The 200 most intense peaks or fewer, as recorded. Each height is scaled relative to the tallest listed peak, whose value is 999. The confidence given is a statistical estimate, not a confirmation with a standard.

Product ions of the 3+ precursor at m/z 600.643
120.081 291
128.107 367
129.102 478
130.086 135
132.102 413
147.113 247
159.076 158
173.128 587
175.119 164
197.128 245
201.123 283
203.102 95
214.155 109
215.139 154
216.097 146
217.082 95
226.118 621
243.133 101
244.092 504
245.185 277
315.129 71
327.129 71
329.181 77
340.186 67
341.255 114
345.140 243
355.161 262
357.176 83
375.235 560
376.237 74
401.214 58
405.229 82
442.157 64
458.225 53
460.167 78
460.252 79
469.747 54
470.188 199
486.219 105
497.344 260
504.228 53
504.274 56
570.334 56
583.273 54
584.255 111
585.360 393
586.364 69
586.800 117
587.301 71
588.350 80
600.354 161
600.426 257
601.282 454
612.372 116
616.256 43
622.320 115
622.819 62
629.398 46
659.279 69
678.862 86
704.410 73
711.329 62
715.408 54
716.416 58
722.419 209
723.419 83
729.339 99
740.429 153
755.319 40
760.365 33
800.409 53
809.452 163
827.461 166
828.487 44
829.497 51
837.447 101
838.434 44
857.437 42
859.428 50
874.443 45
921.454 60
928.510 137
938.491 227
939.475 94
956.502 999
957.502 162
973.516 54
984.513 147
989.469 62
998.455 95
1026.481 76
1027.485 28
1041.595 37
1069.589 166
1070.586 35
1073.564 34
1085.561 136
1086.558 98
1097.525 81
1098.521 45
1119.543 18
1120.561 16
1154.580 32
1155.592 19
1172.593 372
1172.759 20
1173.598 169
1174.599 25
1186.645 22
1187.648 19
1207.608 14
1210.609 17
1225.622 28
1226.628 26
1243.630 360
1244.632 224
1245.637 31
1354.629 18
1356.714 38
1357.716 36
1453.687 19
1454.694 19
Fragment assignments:
147.113: y1 +K
585.360: y5
722.419: y6 +H
837.447: y7 +D
984.513: y8 +F
1085.561: y9 +T
1172.593: y10 +S
586.800: y10++
1243.630: y11 +A
622.320: y11++
1356.714: y12 +I
678.862: y12++
800.409: y15++ +GGE
201.123: b2 +VT
129.102: y1-H2O
130.086: y1-NH3
341.255: y3-H2O
704.410: y6-H2O
1154.580: y10-H2O
1225.622: y11-H2O
173.128: a2
216.097: internal TGG
244.092: internal GGE
340.186: internal PEL
345.140: internal TGGE
357.176: internal GGEI
120.081: Imm-F
586.364: y5 isotope
587.301: y10++ isotope
622.819: y11++ isotope
723.419: y6 isotope
1086.558: y9 isotope
1155.592: y10-H2O isotope
1173.598: y10 isotope
1174.599: y10 2nd isotope
1226.628: y11-H2O isotope
1244.632: y11 isotope
1245.637: y11 2nd isotope
1357.716: y12 isotope
Candidates:
1) VTGGEIASTFDHPELVK 0.99
Modifications: none
Elemental formula: C80H126N20O27
Intensity explained: 38%
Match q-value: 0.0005
Observed mass: 1798.907 Da
Cleavage: one end was not made by the enzyme

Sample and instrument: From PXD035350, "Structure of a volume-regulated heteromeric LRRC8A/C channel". Species listed for the study: Homo sapiens and Mus musculus. Affinity-purified LRRC8A/C volume-regulated anion channel complexes from HEK293 cells (endogenous or overexpressed) were analysed by targeted mass spectrometry. Heavy-labelled reference peptides were used to determine the absolute ratio of LRRC8A to LRRC8C subunits. Cleaved with trypsin. Instrument = Orbitrap Exploris 480.